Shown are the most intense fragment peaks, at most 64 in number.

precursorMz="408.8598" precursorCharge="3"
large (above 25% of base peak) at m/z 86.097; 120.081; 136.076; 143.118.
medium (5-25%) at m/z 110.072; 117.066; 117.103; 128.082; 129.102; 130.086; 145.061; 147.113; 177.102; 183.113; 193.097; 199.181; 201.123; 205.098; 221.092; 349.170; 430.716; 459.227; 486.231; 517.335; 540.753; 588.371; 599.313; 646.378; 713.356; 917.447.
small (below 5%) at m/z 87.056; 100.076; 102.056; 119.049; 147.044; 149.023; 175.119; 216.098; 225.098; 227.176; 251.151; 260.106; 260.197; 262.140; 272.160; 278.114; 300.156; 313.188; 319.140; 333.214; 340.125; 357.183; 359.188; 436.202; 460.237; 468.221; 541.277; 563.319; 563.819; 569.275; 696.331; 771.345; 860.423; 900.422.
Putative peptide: SGYGFNLHSDK
Match confidence: 99%
Theoretical neutral mass: 1223.5571 Da
Precursor mass error: +0.4 ppm
Bonds covered: 10 of 10
From protein: Na(+)/H(+) exchange regulatory cofactor NHE-RF1 (NHERF1, O14745)
Taxon: Homo sapiens
Ions assigned: {"136.076": "Imm-Y", "86.097": "Imm-L/I", "120.081": "Imm-F", "193.097": "internal GY-CO", "117.066": "a2", "177.102": "internal GF-CO", "145.061": "b2", "147.113": "y1", "459.227": "y8(2+)", "486.231": "y4", "129.102": "y1-H2O", "713.356": "y6", "917.447": "y8", "349.170": "y3", "110.072": "Imm-H", "130.086": "y1-NH3", "599.313": "y5", "430.716": "y7(2+)", "221.092": "internal GY", "205.098": "internal GF", "540.753": "y9(2+)", "319.140": "internal GFN", "87.056": "Imm-N", "860.423": "y7", "468.221": "y4-H2O", "569.275": "y10(2+)", "262.140": "y2", "696.331": "y6-NH3", "357.183": "y6(2+)", "300.156": "y5(2+)", "278.114": "internal GYG", "225.098": "internal HS", "900.422": "y8-NH3", "251.151": "internal LH", "340.125": "internal HSD"}

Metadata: Sample organism: Homo sapiens. Sample conditions: run type: fraction series; strain: MHCC97H; material: cells; health: hepatocellular carcinoma; method: Q Exactive, data-dependent LC-MS/MS; fraction: fraction 2. MS2 fragmentation method: HCD.